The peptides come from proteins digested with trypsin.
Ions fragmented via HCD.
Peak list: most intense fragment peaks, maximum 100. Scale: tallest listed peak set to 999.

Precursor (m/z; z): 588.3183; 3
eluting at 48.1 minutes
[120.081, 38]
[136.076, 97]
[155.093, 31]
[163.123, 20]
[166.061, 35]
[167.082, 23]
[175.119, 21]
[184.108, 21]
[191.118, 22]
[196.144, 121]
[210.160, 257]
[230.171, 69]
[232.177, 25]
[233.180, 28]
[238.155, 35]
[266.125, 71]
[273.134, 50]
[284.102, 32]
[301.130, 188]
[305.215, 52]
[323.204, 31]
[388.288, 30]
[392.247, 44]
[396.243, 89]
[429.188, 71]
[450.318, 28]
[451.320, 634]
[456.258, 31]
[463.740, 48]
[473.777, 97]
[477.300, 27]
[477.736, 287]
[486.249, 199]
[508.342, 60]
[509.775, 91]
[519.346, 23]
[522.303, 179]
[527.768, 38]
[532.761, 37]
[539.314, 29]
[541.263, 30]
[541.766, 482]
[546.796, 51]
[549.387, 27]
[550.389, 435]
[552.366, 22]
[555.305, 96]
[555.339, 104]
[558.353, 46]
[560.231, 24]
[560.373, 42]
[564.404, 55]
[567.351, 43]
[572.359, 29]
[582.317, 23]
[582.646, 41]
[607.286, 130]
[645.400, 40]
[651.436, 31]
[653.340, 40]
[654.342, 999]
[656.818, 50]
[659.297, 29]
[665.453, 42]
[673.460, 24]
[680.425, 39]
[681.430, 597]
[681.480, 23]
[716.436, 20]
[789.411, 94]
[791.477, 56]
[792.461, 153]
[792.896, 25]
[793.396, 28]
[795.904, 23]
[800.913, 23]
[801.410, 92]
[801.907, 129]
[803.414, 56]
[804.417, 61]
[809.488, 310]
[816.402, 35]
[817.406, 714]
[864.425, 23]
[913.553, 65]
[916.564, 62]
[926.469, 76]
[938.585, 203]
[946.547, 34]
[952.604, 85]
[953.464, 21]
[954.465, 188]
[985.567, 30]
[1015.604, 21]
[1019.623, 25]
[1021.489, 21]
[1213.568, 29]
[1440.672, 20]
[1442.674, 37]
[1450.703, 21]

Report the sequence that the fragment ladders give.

The neutral mass is 1761.933 Da for the 3+ precursor at m/z 588.3183.

y series, read from the C-terminus, beginning at water plus a proton (19.018):
y1 451.320: +432.302 = K(+304.21)
y2 550.389: +99.069 = V
y3 681.430: +131.041 = M
y4 809.488: +128.058 = Q
y5 946.547: +137.059 = H
Gap between the last y ion and the whole peptide (MH+): 816.39 = an unread stretch

b ions: N-terminus first, starting mass one proton (1.007):
b1 392.247: +391.240 = S with the terminal +304.21
b2 539.314: +147.067 = F
b3 654.342: +115.028 = D
b4 817.406: +163.064 = Y
b5 954.465: +137.059 = H
b7 1213.568: +259.103 = perhaps C(+57.02) + V, or M + Q (order unknown)
The last b ion falls 531.36 short of MH+ minus water, which corresponds to perhaps K(+304.21) + V (order unknown)

Peptide: [TMTpro]-SFDYHQMVK[TMTpro] | calculated mass: 1761.937 Da.

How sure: confident, 99%
Peak assignments: Imm-F 120.081, Imm-Y 136.076, int(HQ) 266.125, int(YH-CO) 273.134, int(YH) 301.130, cleaved tag 305.215, b1 392.247, int(YHQ) 429.188, y1 451.320, y5++ 473.777, b5++ 477.736, b6-H2O++ 532.761, b2 539.314, b6++ 541.766, y6-NH3++ 546.796, y2 550.389, y6++ 555.305, int(YHQM) 560.231, parent-H2O+++ 582.317, parent-NH3+++ 582.646, b7++ 607.286, b3 654.342, b8++ 656.818, y3 681.430, a4 789.411, y4-H2O 791.477, y4-NH3 792.461, y4 809.488, b4 817.406, a5 926.469, y5 946.547, b5 954.465, b7 1213.568